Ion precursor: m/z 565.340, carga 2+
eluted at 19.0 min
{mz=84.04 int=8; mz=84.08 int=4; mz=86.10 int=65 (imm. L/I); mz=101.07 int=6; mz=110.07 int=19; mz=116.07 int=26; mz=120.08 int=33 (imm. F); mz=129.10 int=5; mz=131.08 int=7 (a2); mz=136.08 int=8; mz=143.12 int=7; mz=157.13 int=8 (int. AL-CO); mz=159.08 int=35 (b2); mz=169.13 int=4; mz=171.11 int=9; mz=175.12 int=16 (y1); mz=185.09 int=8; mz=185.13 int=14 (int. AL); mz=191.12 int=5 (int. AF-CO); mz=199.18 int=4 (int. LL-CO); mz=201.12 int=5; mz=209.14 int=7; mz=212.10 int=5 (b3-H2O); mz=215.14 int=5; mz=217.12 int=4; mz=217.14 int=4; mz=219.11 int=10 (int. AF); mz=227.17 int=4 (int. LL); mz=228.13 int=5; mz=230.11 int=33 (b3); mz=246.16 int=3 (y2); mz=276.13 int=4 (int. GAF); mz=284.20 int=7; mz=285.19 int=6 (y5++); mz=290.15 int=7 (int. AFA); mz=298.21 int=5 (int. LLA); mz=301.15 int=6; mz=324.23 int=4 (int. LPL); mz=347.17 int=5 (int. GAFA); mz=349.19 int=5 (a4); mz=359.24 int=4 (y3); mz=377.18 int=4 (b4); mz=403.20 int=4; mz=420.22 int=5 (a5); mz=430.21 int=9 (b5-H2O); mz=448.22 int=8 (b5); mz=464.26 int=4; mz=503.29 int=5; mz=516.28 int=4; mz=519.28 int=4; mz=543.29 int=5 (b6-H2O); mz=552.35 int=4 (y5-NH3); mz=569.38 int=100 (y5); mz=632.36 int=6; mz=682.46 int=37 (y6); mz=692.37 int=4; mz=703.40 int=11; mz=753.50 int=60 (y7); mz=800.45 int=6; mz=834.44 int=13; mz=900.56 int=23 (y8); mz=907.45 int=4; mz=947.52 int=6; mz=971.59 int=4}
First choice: TGAFALPLLAR
How sure: 0.99
Elemental formula: C53H88N14O13 | Neutral mass: 1128.665 Da | Order not shown by the fragments: T1-G2, P7-L8

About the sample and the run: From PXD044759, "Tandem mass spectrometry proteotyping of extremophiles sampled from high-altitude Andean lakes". Environmental isolates cultivated from high-altitude Andean lakes were identified by tandem mass spectrometry proteotyping and compared with 16S rRNA gene sequencing. This dataset holds the shotgun proteome of isolate SS13, a potential new genus related to Chromatiaceae/Alteromonadaceae, searched against a Rheinheimera pan-proteome and its own genome-derived database. The sample: organism: unclassified Chromatiaceae bacterium; strain: isolate SS13; material: cells. Proteins were cut into peptides with trypsin. The instrument used was Q Exactive HF.